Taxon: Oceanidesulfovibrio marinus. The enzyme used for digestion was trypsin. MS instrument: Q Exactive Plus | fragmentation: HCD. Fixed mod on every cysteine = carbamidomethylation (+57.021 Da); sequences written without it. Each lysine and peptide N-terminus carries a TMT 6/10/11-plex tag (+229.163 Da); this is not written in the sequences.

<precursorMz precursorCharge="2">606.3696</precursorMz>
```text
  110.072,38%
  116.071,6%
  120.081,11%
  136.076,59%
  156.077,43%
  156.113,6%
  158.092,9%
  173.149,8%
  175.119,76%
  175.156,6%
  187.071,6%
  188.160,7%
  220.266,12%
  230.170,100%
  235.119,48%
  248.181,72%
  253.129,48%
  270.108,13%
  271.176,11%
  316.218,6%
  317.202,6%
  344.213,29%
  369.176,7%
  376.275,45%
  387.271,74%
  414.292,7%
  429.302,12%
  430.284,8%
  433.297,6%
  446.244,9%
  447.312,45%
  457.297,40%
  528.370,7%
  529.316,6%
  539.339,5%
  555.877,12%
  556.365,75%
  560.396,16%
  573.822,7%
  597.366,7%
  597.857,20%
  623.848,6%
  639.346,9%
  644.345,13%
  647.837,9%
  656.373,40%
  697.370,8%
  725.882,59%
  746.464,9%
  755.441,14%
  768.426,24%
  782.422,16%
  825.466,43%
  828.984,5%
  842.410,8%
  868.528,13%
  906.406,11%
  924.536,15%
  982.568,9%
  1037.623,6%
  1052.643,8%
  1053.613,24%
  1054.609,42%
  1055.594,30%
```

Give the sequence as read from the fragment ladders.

Since the precursor at m/z 606.3696 has charge 2+, its neutral mass is 1210.725 Da.

y ions: C-terminus first, starting mass water plus a proton (19.018):
y1 175.119: +156.101 = R
y3 387.271: +212.152 = a gap that fits L/I + V (order open)
y? 656.373: +269.102 = a stretch that the mass alone does not identify
y? 755.441: +99.068 = V
y? 868.528: +113.087 = L/I
The gap from the last y ion to the whole peptide (MH+) is 343.20, which corresponds to N with the terminal +229.16

b series from the N-terminal end, starting value H+ (1.007):
b1 344.213: +343.206 = N with the terminal +229.16
b2 457.297: +113.084 = L/I
b3 556.365: +99.068 = V
b? 825.466: +269.101 = a stretch that the mass alone does not identify
b? 924.536: +99.070 = V
b? 1037.623: +113.087 = L/I
MH+ minus water minus the last b ion: 156.10 = R

Partial sequence: NLV[269.101 Da]VLR. L = Leu or Ile.

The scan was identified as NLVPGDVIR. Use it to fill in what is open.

The gap of 269.101 is PGD, calculated 269.101.
Total: 1210.724 Da calculated, 1210.725 Da from the precursor.

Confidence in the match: 99%
Interpreted peaks:
- y1-17, 158.092
- y1, 175.119
- tag ion, 230.170
- PGD internal, 270.108
- y2-17, 271.176
- a1, 316.218
- b1, 344.213
- VPGD internal, 369.176
- y3, 387.271
- a2, 429.302
- b2, 457.297
- a3, 528.370
- b3-17, 539.339
- b3, 556.365
- precursor-18^2+, 597.366
- precursor-17^2+, 597.857
- y6-17, 639.346
- y6, 656.373
- y7, 755.441
- b6, 825.466
- y8, 868.528
- b7, 924.536
- b8, 1037.623